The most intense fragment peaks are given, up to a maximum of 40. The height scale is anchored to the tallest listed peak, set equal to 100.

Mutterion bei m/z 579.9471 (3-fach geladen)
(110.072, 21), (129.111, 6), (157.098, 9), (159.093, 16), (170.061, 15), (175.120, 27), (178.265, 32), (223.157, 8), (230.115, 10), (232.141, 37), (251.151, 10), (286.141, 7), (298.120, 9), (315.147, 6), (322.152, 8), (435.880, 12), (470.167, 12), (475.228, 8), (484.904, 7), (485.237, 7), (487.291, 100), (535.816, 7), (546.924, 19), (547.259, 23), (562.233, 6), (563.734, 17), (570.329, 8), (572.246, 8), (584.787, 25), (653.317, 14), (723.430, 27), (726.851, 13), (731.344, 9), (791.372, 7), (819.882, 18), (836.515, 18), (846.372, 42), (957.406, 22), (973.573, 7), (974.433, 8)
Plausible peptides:
1. VGEFHYLHHDRDGR | 0.99
Molecular formula: C76H108N26O22; Calculated mass: 1736.8131 Da; Mass error: +3.6 ppm; Matched intensity: 35%; Cleavages seen: 7 of 13; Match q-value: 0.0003; Measured neutral mass: 1736.819 Da
Fragment matches: 175.120 is y1, 232.141 is y2, 584.787 is y9^2+, 653.317 is y10^2+, 726.851 is y11^2+, 484.904 is y11^3+, 791.372 is y12^2+, 819.882 is y13^2+, 546.924 is y13^3+, 157.098 is b2, 286.141 is b3, 110.072 is H immonium, 485.237 is y11^3+ isotope, 547.259 is y13^3+ isotope

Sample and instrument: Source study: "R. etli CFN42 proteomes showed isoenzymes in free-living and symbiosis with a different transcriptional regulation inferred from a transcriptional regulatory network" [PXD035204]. Sample: Rhizobium etli CFN 42. Experimental condition: strain: CFN42; material: bacteroids from root nodules; setting: symbiosis with Phaseolus vulgaris; time: 18 days post-inoculation. Proteins were proteolysed with trypsin. For these measurements the instrument was LTQ and fragmentation was done by HCD.